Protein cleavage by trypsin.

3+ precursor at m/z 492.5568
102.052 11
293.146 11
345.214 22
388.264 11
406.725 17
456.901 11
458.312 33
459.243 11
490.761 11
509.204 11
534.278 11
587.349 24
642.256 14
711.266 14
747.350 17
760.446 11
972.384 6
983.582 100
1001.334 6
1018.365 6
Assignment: SHSSQDSC[Carbamidomethyl]ELGIR, probability 90%
Modified residues: carbamidomethylation on C8 | Formula: C57H94N20O24S | Precursor error: +1.0 ppm | Matched intensity: 36% | Cleavages seen: 4 of 12 | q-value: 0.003 | Precursor neutral mass: 1474.649 Da
Peak annotations: 345.214 = y3 | 458.312 = y4 | 509.204 = b5-H2O | 587.349 = y5 | 642.256 = b6 | 711.266 = b7-H2O | 1001.334 = b9-NH3 | 1018.365 = b9